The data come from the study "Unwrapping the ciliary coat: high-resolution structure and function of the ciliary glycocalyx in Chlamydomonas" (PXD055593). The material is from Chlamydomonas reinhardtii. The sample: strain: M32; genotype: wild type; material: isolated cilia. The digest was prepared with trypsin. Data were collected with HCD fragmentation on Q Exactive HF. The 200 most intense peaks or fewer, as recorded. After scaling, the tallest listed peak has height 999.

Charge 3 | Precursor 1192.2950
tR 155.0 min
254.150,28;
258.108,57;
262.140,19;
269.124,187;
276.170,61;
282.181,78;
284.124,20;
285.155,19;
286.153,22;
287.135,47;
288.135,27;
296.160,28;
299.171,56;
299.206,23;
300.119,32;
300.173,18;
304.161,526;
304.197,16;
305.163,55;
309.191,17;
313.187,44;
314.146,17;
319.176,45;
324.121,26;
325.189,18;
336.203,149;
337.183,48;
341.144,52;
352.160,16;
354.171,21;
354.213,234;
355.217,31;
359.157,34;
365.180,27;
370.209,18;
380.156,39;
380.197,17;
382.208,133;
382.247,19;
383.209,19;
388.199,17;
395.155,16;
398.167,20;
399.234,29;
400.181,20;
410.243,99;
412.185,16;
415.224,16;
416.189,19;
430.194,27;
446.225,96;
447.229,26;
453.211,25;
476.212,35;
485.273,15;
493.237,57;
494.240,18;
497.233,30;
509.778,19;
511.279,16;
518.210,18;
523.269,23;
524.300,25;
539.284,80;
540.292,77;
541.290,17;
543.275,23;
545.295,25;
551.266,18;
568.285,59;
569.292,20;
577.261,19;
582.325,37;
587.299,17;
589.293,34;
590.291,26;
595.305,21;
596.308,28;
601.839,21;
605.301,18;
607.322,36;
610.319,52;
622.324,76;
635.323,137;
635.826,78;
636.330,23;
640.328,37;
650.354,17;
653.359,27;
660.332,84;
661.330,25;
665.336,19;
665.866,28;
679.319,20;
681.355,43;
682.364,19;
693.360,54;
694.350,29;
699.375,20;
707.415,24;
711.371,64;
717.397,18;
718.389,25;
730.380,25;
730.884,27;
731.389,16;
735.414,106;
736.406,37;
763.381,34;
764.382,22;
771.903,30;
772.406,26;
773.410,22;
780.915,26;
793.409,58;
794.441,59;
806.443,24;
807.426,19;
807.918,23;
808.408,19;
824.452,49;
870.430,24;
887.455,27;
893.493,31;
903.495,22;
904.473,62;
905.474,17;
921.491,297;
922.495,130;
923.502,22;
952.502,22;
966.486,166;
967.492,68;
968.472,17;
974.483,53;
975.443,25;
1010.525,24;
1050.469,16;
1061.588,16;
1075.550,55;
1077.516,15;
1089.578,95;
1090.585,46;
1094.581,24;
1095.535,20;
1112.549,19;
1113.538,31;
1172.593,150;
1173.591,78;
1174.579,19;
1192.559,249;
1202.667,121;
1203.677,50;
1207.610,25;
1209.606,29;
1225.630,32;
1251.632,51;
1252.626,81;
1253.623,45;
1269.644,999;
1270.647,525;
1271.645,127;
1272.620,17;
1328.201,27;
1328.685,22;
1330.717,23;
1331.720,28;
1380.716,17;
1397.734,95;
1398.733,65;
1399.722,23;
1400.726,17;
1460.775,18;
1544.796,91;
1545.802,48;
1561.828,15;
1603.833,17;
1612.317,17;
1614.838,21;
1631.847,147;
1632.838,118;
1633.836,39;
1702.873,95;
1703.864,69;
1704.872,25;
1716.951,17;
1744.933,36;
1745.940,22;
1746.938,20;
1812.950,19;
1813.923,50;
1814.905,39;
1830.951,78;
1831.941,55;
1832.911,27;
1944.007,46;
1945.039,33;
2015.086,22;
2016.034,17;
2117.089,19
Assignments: y2 +ER 304.161; y4 +GD 476.212; y5 +L 589.293; y6 +A 660.332; y8 +NI 887.455; y9 +S 974.483; y10 +T 1075.550; y11 +P 1172.593; y12 +P 1269.644; y12^2+ 635.323; y13 +K 1397.734; y13^2+ 699.375; y14 +F 1544.796; y16 +AS 1702.873; y17 +Q 1830.951; b3 +KPQ 354.213; b6 +PGN 622.324; b7 +L 735.414; b8 +W 921.491; b9^2+ +P 509.778; b10 +A 1089.578; b10^2+ 545.295; b11 +L 1202.667; b11^2+ 601.839; b12 +Q 1330.717; b12^2+ 665.866; b13^2+ +E 730.380; b14^2+ +T 780.915; b15 +A 1631.847; b16 +I 1744.933; b18 +QA 1944.007; y2-H2O 286.153; y2-NH3 287.135; y8-NH3 870.430; y12-H2O 1251.632; y12-NH3 1252.626; y13-NH3 1380.716; y17-NH3 1813.923; b3-H2O 336.203; b3-NH3 337.183; b6-NH3 605.301; b7-H2O 717.397; b7-NH3 718.389; b8-H2O 903.495; b8-NH3 904.473; b14-H2O^2+ 771.903; b15-NH3 1614.838; b15-H2O^2+ 807.426; b15-NH3^2+ 807.918; a7 707.415; a8 893.493; a10 1061.588; int(QE) 258.108; int(PGN) 269.124; int(FK) 276.170; int(PAL) 282.181; int(GNL) 285.155; int(PPT) 296.160; int(NIA) 299.171; int(LW) 300.173; int(ALQ) 313.187; int(QET-H2O) 341.144; int(QET) 359.157; int(PGNL) 382.208; int(PTSN) 400.181; int(QETA) 430.194; int(PPTSN) 497.233; int(PALQE) 539.284; int(PGNLW) 568.285; int(PQPGNL) 607.322; int(PPTSNI) 610.319; int(PALQET) 640.328; int(PGNLWP) 665.336; y2 iso1 305.163; b3 iso1 355.217; int(PGNL) iso1 383.209; int(PGNLW) iso1 569.292; y5 iso1 590.291; y12^2+ iso1 635.826; y12^2+ iso2 636.330; y6 iso1 661.330; b13^2+ iso1 730.884; b13^2+ iso2 731.389; b14-H2O^2+ iso1 772.406; b8-NH3 iso1 905.474; b8 iso1 922.495; b8 iso2 923.502; b10 iso1 1090.585; y11 iso1 1173.591; b11 iso1 1203.677; y12-NH3 iso1 1253.623; y12 iso1 1270.647; y12 iso2 1271.645; b12 iso1 1331.720; y13 iso1 1398.733; y14 iso1 1545.802; b15 iso1 1632.838; b15 iso2 1633.836; y16 iso1 1703.864; y16 iso2 1704.872; b16 iso1 1745.940; b16 iso2 1746.938; y17 iso1 1831.941
Candidates, best first:
#1 KPQPGNLWPALQETAIQASFKPPTSNIALGDER	99%
Mods: none; Matched intensity: 72%; Cleavages seen: 25 of 32; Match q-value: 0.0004; Source protein: EF-hand domain-containing protein (CHLRE_10g466650v5, A8I1S7); Location: 76-108; Species: Chlamydomonas reinhardtii; Observed mass: 3573.863 Da